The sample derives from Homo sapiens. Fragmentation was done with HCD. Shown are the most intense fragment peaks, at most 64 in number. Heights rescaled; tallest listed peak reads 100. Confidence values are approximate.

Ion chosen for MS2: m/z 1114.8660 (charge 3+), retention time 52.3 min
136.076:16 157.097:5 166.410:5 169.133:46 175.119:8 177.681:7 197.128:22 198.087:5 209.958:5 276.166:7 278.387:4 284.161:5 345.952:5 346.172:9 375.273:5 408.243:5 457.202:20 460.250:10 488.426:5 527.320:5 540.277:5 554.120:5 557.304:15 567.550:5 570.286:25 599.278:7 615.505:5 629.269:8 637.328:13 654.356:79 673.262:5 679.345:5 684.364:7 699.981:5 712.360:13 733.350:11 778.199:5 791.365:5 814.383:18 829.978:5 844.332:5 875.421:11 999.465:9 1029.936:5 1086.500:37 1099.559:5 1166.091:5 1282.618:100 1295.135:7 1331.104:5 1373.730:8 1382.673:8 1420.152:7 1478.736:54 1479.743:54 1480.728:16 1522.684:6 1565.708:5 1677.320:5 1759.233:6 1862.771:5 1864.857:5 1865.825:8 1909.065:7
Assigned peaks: y1 +R 175.119, y2 +T 276.166, y4 +PS 460.250, y5 +P 557.304, y6 +P 654.356, y7 +C[Carbamidomethyl] 814.383, y9 +GQ 999.465, y10 +S 1086.500, y12 +PV 1282.618, y14 +PV 1478.736, b7 599.278, b8 +I 712.360, b9 +Y 875.421, b19 1864.857, y3-17 346.172, y5-17 540.277, y6-17 637.328, a8 684.364, internal PV-28 169.133, internal PV 197.128, internal PVS 284.161, internal PSSGQ 457.202, internal PSSGQI 570.286, internal PVSGQC[Carbamidomethyl] 629.269, imm(Y) 136.076, y14 isotope 1479.743
Likeliest peptide: AAPSSGQIYGSGPQGYNTQPVPVSGQC[Carbamidomethyl]PPPSTR
Probability: 90%
Elemental formula: C143H220N42O49S
Calculated mass: 3341.5735 Da
Precursor error: +0.8 ppm
Intensity explained: 73%
Protein match: Lipoma-preferred partner (LPP, Q93052)
Residues: 236-268